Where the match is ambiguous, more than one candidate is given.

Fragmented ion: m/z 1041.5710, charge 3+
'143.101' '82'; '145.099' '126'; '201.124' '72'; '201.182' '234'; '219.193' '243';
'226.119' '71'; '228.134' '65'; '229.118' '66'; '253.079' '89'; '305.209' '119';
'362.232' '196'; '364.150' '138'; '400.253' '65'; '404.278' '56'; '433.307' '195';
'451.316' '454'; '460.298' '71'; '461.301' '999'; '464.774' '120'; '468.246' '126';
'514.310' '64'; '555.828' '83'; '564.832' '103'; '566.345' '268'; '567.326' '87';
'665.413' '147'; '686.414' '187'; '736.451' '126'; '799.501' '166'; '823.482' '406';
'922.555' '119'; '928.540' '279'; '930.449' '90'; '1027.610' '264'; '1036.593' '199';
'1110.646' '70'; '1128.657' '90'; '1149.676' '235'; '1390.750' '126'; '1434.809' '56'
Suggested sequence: [iTRAQ8plex]-GVPQIEVTFDIDANGILNVSAVDK[iTRAQ8plex] (high)
Modified residues: an iTRAQ 8-plex tag on the N-terminus and an iTRAQ 8-plex tag on K24; Chemical formula: C125[13C]14H228N34[15N]2O44; Monoisotopic mass: 3121.7121 Da; Error: -6.7 ppm; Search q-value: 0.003
Assignments: int(VT) 201.124 | int(PQ) 226.119 | int(LN) 228.134 | int(EV) 229.118 | b1 362.232 | int(TFD) 364.150 | a2 433.307 | y1 451.316 | b2 461.301 | int(PQIE) 468.246 | y2 566.345 | y3 665.413 | b4 686.414 | y4 736.451 | b5 799.501 | y5 823.482 | y6 922.555 | b6 928.540 | b7 1027.610 | y7 1036.593 | b8-H2O 1110.646 | b8 1128.657 | y8 1149.676 | b10 1390.750

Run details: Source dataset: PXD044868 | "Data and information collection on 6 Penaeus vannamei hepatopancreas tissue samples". Sample from Penaeus vannamei. Conditions of this sample: material: hepatopancreas; treatment: white spot syndrome virus infection; time: 12 h post infection. Protease: trypsin. Measurements were performed with Q Exactive HF as the instrument.